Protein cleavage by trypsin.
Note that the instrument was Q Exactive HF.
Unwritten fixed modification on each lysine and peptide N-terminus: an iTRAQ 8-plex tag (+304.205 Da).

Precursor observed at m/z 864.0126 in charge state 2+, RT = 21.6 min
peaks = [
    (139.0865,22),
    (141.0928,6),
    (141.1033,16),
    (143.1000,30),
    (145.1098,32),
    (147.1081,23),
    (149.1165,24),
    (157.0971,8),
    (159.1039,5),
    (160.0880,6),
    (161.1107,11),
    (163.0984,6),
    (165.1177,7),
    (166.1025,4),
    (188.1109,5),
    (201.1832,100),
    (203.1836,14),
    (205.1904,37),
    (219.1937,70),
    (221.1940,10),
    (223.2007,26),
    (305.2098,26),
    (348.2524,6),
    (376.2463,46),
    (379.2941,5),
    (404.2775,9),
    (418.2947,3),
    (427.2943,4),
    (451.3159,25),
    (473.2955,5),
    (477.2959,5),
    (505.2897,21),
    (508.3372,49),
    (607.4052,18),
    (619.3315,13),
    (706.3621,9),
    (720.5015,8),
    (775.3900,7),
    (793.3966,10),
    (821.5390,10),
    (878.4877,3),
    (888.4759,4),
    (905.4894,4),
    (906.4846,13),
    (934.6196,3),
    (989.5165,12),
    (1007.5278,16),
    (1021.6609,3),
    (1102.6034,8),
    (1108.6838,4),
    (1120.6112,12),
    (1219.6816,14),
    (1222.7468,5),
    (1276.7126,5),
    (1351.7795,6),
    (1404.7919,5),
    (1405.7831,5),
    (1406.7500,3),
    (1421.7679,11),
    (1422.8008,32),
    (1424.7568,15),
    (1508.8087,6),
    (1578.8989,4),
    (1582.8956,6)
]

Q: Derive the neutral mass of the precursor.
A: M = (m/z − 1.00728) × 2 = 1726.011 Da.

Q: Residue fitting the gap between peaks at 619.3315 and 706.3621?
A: Observed difference: 87.0306. Matching residue: serine (S). Residue mass: 87.0320.

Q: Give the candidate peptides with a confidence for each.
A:
1) AENSSLTLVGK [0.99]

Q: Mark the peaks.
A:
* 305.2098 = cleaved tag
* 348.2524 = a1
* 376.2463 = b1
* 451.3159 = y1
* 477.2959 = a2
* 505.2897 = b2
* 508.3372 = y2
* 607.4052 = y3
* 619.3315 = b3
* 706.3621 = b4
* 775.3900 = b5-H2O
* 793.3966 = b5
* 821.5390 = y5
* 878.4877 = a6
* 888.4759 = b6-H2O
* 906.4846 = b6
* 934.6196 = y6
* 989.5165 = b7-H2O
* 1007.5278 = b7
* 1021.6609 = y7
* 1102.6034 = b8-H2O
* 1108.6838 = y8
* 1120.6112 = b8
* 1219.6816 = b9
* 1276.7126 = b10
* 1351.7795 = y10